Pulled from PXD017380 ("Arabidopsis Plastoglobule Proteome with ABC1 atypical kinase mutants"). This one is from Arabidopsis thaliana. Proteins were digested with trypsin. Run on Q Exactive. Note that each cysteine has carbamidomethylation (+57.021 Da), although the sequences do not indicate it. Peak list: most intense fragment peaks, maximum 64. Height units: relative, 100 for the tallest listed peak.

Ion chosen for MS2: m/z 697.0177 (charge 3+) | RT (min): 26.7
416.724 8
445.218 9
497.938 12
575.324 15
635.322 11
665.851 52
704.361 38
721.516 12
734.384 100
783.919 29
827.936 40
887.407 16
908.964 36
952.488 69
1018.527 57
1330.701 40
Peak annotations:
ion	m/z
y5	575.324
y6	704.361
y7++	416.724
y9	1018.527
y13	1330.701
y13++	665.851
y14++	734.384
y15++	783.919
y17++	908.964
y18++	952.488
y18+++	635.322
b9	887.407
Peptide call: ANSYSVHGAALGEKEVEATR, almost certain
Modifications: none; Chemical formula: C88H141N27O32; Monoisotopic mass: 2088.0236 Da; Precursor error: +3.7 ppm; Explained intensity: 87%; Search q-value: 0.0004; Observed mass: 2088.031 Da; Order taken from the database: A1-N2, Y4-S5, G8-A9, A10-L11, G12-E13, V16-R20